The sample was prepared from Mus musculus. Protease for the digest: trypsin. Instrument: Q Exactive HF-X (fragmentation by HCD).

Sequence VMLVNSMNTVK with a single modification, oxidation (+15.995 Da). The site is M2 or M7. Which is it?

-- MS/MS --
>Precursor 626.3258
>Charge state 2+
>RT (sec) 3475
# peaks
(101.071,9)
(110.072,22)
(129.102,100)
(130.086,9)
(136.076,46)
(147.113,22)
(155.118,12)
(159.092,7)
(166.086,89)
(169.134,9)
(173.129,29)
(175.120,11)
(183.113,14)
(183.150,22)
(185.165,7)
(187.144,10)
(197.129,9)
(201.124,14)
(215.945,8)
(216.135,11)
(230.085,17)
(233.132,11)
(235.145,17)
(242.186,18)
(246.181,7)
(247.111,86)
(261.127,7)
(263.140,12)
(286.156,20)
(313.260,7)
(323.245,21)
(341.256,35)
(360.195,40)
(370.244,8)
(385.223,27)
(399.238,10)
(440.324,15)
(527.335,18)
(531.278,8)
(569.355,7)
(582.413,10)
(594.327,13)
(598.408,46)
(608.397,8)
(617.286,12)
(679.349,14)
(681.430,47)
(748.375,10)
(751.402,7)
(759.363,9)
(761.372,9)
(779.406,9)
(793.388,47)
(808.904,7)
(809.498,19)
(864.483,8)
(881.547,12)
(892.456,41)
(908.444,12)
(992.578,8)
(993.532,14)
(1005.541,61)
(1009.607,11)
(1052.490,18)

The site is M2, that is, VM[+15.9949]LVNSMNTVK. M2 accounts for b2+ at 247.111, y7+ at 793.388 and y9+ at 1005.541, which M7 cannot do.

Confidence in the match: 0.99
Fragment annotation: 129.102 = y1-H2O+, 130.086 = y1-NH3+, 147.113 = y1+, 183.113 = b2-CH4SO+, 246.181 = y2+, 247.111 = b2+, 360.195 = b3+, 594.327 = parent-CH4SO++, 679.349 = y6+, 793.388 = y7+, 892.456 = y8+, 1005.541 = y9+
Further peaks fit a co-eluting peptide: LKQSLPPGLAVK (2+, m/z 625.90): 242.186 = b2+, 370.244 = b3+, 681.430 = y7+, 881.547 = y9+, 1009.607 = y10+